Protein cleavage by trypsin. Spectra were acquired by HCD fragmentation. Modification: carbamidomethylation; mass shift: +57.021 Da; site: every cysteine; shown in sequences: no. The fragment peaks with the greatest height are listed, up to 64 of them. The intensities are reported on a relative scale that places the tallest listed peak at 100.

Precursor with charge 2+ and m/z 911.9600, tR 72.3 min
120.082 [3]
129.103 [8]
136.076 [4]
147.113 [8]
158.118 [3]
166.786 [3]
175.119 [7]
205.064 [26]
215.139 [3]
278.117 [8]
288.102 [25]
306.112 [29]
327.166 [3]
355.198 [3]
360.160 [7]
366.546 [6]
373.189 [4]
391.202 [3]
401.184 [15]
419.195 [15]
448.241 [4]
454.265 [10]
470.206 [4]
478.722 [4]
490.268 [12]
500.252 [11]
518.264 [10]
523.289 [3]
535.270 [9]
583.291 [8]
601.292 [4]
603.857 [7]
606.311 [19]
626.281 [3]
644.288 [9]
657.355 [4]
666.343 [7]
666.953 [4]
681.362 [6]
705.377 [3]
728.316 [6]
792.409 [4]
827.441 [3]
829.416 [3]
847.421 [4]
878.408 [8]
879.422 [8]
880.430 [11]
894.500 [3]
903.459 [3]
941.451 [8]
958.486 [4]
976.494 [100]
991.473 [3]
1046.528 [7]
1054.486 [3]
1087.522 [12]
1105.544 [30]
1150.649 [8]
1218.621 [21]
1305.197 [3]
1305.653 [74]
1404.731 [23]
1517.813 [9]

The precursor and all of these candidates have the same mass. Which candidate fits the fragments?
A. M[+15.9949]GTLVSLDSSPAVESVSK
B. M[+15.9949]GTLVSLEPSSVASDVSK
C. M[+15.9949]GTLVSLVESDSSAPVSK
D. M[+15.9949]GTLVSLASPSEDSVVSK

It is B, M[+15.9949]GTLVSLEPSSVASDVSK.

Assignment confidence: 99%
Peak labels:
129.103 → y1-H2O
147.113 → y1
205.064 → b2
215.139 → TL internal
278.117 → a3
288.102 → b3-H2O
306.112 → b3
355.198 → b4-CH4SO
391.202 → a4
401.184 → b4-H2O
419.195 → b4
448.241 → y4
454.265 → b5-CH4SO
490.268 → a5
500.252 → b5-H2O
518.264 → b5
535.270 → y5
606.311 → y6
705.377 → y7
792.409 → y8
829.416 → b8-H2O
847.421 → b8
958.486 → y10-H2O
976.494 → y10
1087.522 → y11-H2O
1105.544 → y11
1218.621 → y12
1305.653 → y13
1404.731 → y14
1517.813 → y15